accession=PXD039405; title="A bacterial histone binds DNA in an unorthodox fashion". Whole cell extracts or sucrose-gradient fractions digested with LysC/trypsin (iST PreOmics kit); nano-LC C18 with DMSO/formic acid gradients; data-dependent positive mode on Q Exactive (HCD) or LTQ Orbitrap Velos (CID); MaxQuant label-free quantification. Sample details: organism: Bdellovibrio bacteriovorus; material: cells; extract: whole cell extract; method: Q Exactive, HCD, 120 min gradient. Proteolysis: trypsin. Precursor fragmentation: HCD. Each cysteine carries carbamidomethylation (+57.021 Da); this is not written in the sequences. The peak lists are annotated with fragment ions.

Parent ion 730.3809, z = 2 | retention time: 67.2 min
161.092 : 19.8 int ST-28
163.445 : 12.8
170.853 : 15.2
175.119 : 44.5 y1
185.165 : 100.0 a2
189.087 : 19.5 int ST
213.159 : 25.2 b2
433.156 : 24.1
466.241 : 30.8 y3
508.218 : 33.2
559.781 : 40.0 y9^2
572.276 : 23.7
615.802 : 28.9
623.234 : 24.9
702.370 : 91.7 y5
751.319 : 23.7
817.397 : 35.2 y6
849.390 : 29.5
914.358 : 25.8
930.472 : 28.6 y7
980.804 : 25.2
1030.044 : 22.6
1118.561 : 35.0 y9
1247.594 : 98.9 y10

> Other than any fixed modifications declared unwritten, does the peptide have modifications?
No reportable modification.

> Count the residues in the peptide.
12 residues in total.

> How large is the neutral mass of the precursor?
Multiplying (m/z − 1.00728) by 2 gives a neutral mass of 1458.747 Da.

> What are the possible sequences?
LVESTLDHVQYR
Confidence in the match: 99%
Other contenders: none close